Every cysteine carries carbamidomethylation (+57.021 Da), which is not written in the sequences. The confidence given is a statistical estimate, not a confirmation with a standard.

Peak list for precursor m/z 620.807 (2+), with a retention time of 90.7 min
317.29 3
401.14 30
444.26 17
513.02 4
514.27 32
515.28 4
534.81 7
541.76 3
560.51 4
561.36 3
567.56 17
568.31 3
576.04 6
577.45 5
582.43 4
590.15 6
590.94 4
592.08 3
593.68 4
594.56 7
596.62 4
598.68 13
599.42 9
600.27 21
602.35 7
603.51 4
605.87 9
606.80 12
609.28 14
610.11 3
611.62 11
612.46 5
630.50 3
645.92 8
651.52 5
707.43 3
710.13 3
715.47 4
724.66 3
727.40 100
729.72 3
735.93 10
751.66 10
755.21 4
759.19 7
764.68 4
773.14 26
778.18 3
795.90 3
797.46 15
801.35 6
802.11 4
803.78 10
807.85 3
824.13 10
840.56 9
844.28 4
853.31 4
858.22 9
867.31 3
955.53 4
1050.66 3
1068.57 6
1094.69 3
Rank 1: [Carbamyl]-ELDLPDAPAEK
Est. probability: 0.90
Calculated monoisotopic mass: 1239.5983 Da
Bonds covered: 6 of 10
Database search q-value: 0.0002
Protein: Putative tRNA-binding protein YtpR (ytpR, O34943)
Position in protein: 174-184
Protein's organism: Bacillus subtilis
Observed mass: 1239.599 Da
Fragment annotation: y7 (727.40), b4 (514.27), b3 (401.14), y4 (444.26), b7 (797.46), y8 (840.56), y10 (1068.57), y9 (955.53), y10-18 (1050.66), b10 (1094.69)

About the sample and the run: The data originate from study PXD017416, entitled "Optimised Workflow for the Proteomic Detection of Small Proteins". Biological source: Bacillus subtilis subsp. subtilis str. 168. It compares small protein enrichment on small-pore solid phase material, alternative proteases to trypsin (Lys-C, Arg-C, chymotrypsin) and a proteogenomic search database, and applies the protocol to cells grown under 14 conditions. Enzymatic digestion was performed using trypsin. Fragment ions were generated by CID. The fragment scans are low resolution (about ±0.5 m/z).